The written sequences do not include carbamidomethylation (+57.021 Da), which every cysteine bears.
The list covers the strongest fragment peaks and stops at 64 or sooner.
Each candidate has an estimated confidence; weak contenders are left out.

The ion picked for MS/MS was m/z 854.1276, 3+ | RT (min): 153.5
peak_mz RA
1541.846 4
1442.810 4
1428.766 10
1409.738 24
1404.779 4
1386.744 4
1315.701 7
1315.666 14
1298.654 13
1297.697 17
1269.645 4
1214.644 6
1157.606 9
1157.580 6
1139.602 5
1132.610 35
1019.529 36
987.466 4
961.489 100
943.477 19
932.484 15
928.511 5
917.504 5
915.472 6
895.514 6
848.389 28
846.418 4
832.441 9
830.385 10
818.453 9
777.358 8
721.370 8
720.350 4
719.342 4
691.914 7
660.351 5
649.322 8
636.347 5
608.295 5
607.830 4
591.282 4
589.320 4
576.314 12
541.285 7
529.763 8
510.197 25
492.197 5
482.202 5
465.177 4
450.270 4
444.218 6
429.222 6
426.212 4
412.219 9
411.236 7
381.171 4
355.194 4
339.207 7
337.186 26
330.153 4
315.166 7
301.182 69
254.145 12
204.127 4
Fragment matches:
301.182: y3 +PGK
576.314: y5 +FQ
818.453: y7 +LE
932.484: y8 +N
1019.529: y9 +S
1132.610: y10 +I
510.197: b5
720.350: b7 +PL
777.358: b8 +G
848.389: b9 +A
961.489: b10 +L
529.763: b11²⁺ +P
1157.606: b12 +V
1214.644: b13 +G
1315.666: b14 +T
1428.766: b15 +L
1541.846: b16 +I
928.511: b19²⁺ +SNL
411.236: y4-H2O
412.219: y4-NH3
915.472: y8-NH3
1386.744: y13-NH3
492.197: b5-H2O
830.385: b9-H2O
943.477: b10-H2O
1139.602: b12-H2O
649.322: b14-H2O²⁺
482.202: a5
315.166: int ISN
339.207: int PLGA
Assignment: EGDAHPLGALPVGTLISNLEFQPGK
Estimated confidence: 99%
Lower-ranked matches: none
Modifications: none
Formula: C115H182N30O36
Share of listed intensity explained: 68%
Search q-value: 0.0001
Order not shown by the fragments: E1-H5, P6-L7, F21-Q22, P23-K25

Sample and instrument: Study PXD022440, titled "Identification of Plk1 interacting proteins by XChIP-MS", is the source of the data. Source organism: Xenopus laevis. The sample: material: chromatin immunoprecipitate from sperm nuclei replicated in egg extract; extract: formaldehyde cross-linked chromatin immunoprecipitation, in-gel tryptic digest. The digest was prepared with trypsin. For these measurements the instrument was TripleTOF 4600.